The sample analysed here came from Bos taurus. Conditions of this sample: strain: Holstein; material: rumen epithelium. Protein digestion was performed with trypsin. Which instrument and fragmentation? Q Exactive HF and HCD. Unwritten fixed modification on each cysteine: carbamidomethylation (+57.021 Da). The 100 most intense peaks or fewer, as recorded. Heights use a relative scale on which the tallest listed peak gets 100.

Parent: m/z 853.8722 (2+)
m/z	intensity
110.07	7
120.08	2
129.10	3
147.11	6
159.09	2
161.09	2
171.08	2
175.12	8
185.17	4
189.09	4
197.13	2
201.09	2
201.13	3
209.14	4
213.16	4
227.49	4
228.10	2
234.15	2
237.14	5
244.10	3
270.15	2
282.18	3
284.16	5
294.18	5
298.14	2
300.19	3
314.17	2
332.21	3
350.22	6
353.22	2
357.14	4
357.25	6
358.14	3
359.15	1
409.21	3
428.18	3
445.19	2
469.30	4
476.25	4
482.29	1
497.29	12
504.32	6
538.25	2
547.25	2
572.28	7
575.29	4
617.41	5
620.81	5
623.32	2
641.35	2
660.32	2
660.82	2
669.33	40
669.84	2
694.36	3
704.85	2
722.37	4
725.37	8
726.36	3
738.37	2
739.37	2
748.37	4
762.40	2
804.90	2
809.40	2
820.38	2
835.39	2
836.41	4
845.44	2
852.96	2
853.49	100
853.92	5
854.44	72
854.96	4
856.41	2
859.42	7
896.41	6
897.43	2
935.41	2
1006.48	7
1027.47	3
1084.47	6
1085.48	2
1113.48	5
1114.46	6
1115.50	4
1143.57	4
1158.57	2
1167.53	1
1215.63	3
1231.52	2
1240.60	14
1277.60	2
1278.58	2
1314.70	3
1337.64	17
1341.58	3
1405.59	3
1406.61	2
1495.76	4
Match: STLSSM(ox)GMSDAFNQSK
Estimated probability: 90%
Modifications: oxidation on M6
Formula: C68H111N19O28S2
Calculated monoisotopic mass: 1705.7287 Da
Precursor error: +0.7 ppm
Share of listed intensity explained: 11%
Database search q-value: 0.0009
Protein: Serpin B10 (SERPINB10, A5PJK0)
Residues: 304-319
Protein's organism: Bos taurus
Neutral mass: 1705.730 Da
Residues the ladder does not order: S1-T2, N13-Q14
What each peak is: 896.41 is y8+ | 1084.47 is y10+ | 147.11 is y1+ | 284.16 is b3-H2O+ | 189.09 is b2+ | 476.25 is y4+ | 694.36 is y6+ | 1405.59 is y13+ | 129.10 is y1-H2O+ | 1027.47 is y9+ | 1341.58 is y13-CH4SO+ | 809.40 is y7+ | 1231.52 is y11+ | 234.15 is y2+ | 120.08 is Imm-F | 623.32 is y5+ | 171.08 is b2-H2O+ | 161.09 is a2+ | 1085.48 is y10+ 13C